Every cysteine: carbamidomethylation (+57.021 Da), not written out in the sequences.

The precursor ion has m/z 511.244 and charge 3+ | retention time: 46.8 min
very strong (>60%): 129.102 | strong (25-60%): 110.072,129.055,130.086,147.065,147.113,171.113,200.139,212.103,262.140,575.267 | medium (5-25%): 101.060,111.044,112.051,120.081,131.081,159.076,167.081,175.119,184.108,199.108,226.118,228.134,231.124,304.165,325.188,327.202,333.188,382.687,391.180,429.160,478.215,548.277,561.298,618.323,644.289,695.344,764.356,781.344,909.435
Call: TPNLVKHS(ph)PSEDK - firm
Mods: phosphorylation on S8; Chemical formula: C62H103N18O25P; Monoisotopic mass: 1530.7079 Da; Share of listed intensity explained: 53%; Backbone bonds with an ion: 7 of 12; Protein match: ELL-associated factor 2 (EAF2, Q96CJ1); Protein positions: 137-149; Observed mass: 1530.710 Da
Assigned peaks: immonium H at 110.072, y1-H2O at 129.102, y1-NH3 at 130.086, y1 at 147.113, a2 at 171.113, b2 at 199.108, y2 at 262.140, int(PNL) at 325.188, b6^2+ at 327.202, y3 at 391.180, int(PSED) at 429.160, y4 at 478.215, y10-H3PO4^2+ at 561.298, y5 at 575.267, y11-H3PO4^2+ at 618.323, y6-H3PO4 at 644.289, y7-H3PO4 at 781.344, y8-H3PO4 at 909.435

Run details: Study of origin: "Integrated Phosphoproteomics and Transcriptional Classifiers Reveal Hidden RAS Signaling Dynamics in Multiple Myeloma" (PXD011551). The sample originates from Homo sapiens. Cells lysed in guanidine HCl, trypsin digested, desalted on C18, phosphopeptides enriched by Fe3+-IMAC; nanoLC 3.5 h gradient on C18, Q Exactive Plus, data-dependent HCD, label-free. Proteins were digested with trypsin. Fragmentation was carried out by HCD, with Q Exactive Plus as the instrument.